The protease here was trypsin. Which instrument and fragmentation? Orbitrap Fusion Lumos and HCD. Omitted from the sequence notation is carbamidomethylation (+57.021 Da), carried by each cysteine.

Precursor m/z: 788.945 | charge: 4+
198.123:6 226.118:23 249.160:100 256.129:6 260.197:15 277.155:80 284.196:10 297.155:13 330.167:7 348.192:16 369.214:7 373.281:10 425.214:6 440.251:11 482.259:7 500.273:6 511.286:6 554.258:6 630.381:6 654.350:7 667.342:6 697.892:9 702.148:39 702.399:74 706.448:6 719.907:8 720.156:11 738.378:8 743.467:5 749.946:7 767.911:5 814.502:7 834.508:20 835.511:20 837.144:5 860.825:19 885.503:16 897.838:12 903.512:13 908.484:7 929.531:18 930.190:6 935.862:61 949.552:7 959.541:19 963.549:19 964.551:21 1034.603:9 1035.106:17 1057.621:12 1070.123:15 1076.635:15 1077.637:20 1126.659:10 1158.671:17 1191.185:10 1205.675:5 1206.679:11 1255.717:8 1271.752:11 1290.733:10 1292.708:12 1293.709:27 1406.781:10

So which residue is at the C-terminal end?
That is lysine (K).

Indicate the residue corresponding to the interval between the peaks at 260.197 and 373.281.
The separation is 113.084, consistent with leucine or isoleucine (L/I) at residue mass 113.084.

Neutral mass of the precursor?
By the relation M = (m/z − 1.00728) × 4, M is 3151.751 Da.

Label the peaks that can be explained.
{"y2": 260.20, "y3": 373.28, "y5": 630.38, "y6": 743.47, "y7": 814.50, "y8": 929.53, "y9": 1057.62, "y10": 1158.67, "y11": 1271.75, "y13++": 749.95, "y16++": 885.50, "y17++": 949.55, "y19++": 1034.60, "y20++": 1070.12, "y21++": 1126.66, "y22++": 1191.19, "y23+++": 837.14, "y24++": 1290.73, "y24+++": 860.83, "y25+++": 903.51, "y26+++": 935.86, "y26++++": 702.15, "y27+++": 959.54, "y27++++": 719.91, "b2": 277.16, "b3": 348.19, "a2": 249.16, "int PQ-CO": 198.12, "int PQ": 226.12, "int APQ": 297.16, "int PQAQ": 425.21, "int PQAQE": 554.26, "int PQAQEL": 667.34, "y26++++ M+1": 702.40, "y27++++ M+1": 720.16, "y19++ M+1": 1035.11}

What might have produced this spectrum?
YLAPQAQELAGLKGVDVQLTKDAIQELIK - 0.99